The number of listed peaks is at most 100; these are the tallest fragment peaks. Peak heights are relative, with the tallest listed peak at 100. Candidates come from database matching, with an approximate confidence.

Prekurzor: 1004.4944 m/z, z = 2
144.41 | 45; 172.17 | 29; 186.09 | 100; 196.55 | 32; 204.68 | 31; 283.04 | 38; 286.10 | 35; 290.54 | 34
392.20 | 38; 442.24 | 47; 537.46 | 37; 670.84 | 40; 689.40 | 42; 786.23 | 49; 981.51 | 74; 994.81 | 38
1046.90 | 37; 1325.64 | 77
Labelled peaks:
m/z 392.20: y3 +NMK
m/z 689.40: y6 +ALL
m/z 981.51: y8 +YE
m/z 1325.64: y11 +TQD
m/z 186.09: b2 +AN
Candidate: ANIQQQTQDYEALLNMK (0.90)
Mods: none; Theoretical neutral mass: 2006.9731 Da; Mass error: +0.6 ppm; Intensity explained: 40%; Bond coverage: 5 of 16; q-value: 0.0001; Protein match: Keratin 18b (LOC115584132, A0A671XAV3); Measured neutral mass: 2006.974 Da; Order not fixed by the main ion series: A1-N2, I3-Q6, T7-D9, Y10-E11, A12-L14, N15-K17

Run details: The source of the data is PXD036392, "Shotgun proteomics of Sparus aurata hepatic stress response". The biological source of the sample is Sparus aurata. Proteins were proteolysed with trypsin. Acquired on Q Exactive.